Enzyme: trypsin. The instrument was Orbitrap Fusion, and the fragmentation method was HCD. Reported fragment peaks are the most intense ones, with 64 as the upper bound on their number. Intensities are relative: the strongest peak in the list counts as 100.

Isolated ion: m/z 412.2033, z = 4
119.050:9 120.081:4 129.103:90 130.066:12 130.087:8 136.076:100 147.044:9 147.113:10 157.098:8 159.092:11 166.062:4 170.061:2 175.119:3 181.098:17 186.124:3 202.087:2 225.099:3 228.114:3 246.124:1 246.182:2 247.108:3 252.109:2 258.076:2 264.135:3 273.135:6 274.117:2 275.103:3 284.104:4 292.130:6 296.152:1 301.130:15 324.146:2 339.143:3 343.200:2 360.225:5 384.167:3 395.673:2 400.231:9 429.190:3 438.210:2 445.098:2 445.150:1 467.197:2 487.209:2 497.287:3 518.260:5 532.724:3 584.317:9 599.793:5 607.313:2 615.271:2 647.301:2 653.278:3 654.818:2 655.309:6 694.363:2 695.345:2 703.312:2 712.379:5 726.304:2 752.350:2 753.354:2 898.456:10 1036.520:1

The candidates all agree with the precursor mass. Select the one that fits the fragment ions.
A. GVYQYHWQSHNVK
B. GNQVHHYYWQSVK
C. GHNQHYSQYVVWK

Final answer: A, GVYQYHWQSHNVK. The b and y ion matches total 10 for A, 2 for B and 1 for C.

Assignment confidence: 0.99
Annotated peaks: 147.11 y1 +K | 246.18 y2 +V | 360.23 y3 +N | 497.29 y4 +H | 584.32 y5 +S | 712.38 y6 +Q | 898.46 y7 +W | 518.26 y8(2+) +H | 599.79 y9(2+) +Y | 157.10 b2 +GV | 130.09 y1-NH3 | 343.20 y3-NH3 | 694.36 y6-H2O | 695.35 y6-NH3 | 654.82 y10-H2O(2+) | 655.31 y10-NH3(2+) | 129.10 a2 | 225.10 SH internal | 252.11 HN internal | 264.14 YQ-CO internal | 273.14 YH-CO internal | 292.13 YQ internal | 296.15 HW-CO internal | 301.13 YH internal | 324.15 HW internal | 339.14 SHN internal | 429.19 QYH internal | 438.21 SHNV internal | 487.21 YHW internal | 615.27 QYHW internal | 136.08 imm. Y | 159.09 imm. W